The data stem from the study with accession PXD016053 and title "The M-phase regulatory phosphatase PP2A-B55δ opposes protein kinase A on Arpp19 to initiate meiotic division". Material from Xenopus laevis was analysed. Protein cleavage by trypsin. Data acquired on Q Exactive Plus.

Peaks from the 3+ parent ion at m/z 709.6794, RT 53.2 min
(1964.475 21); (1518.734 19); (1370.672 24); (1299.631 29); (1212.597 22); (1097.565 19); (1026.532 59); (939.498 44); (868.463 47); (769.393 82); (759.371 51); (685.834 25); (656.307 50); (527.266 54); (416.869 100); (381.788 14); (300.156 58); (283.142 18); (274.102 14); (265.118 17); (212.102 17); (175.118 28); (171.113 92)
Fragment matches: y1 +R at 175.118 | y4 +HTN at 527.266 | y5 +E at 656.307 | y6 +I at 769.393 | y7 +V at 868.463 | y8 +A at 939.498 | y9 +S at 1026.532 | y10 +A at 1097.565 | y11 +D at 1212.597 | y12 +S at 1299.631 | y13 +A at 1370.672 | y13 2+ at 685.834 | y14 2+ +F at 759.371 | b2 +AV at 171.113 | b3 +E at 300.156 | internal-ASD at 274.102
ID: AVEYFFASDASAVIEHTNR
Confidence: firm
Theoretical neutral mass: 2126.0069 Da | Precursor error: +4.5 ppm | Bonds covered: 14 of 18 | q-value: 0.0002